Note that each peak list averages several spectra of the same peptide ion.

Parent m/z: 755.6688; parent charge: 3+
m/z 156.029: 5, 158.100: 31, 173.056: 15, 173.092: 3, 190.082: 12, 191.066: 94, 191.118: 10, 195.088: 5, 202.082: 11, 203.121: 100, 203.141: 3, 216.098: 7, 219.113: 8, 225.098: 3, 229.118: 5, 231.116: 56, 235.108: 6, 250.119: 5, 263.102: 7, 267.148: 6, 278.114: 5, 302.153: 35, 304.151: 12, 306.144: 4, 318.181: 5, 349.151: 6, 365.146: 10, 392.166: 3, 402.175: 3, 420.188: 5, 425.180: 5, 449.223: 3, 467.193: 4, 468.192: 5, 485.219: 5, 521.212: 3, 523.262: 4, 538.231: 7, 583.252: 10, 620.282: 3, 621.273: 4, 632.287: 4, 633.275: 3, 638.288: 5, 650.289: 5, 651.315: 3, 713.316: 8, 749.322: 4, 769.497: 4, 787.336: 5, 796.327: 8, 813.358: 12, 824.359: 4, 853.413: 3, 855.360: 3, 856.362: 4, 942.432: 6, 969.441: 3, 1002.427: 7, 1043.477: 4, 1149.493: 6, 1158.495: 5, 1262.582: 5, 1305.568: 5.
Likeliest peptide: MVAFSNYFFDTTQGHSQIN(+0.98)G - 0.99
Mods: deamidation on N19
Calculated mass: 2263.9844 Da
Share of listed intensity explained: 77%
Organism: Escherichia coli
Order taken from the database: M1-V2, S5-N6, T12-Q13, G14-Q17, N19-G20
Fragment assignments:
* 173.056 = y2-H2O
* 191.066 = y2
* 191.118 = internal AF-CO
* 195.088 = internal GH
* 202.082 = internal SN
* 203.121 = a2
* 216.098 = internal SQ
* 219.113 = internal AF
* 225.098 = internal HS
* 229.118 = internal IN(+0.98)
* 231.116 = b2
* 235.108 = internal FS
* 250.119 = internal NY-CO
* 263.102 = internal FD
* 278.114 = internal NY
* 302.153 = b3
* 304.151 = y3
* 306.144 = internal AFS
* 318.181 = internal VAF
* 349.151 = internal FSN
* 365.146 = internal SNY
* 420.188 = internal AFSN
* 425.180 = internal NYF
* 449.223 = b4
* 632.287 = b6-H2O
* 633.275 = b6-NH3
* 638.288 = y6-H2O
* 650.289 = b6
* 713.316 = y7
* 796.327 = b7-NH3
* 813.358 = b7
* 824.359 = y8-NH3
* 856.362 = y15-H2O^2
* 942.432 = y9
* 1043.477 = y10
* 1158.495 = y11
* 1305.568 = y12

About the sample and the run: The sample analysed here came from Escherichia coli. Fragmentation: HCD.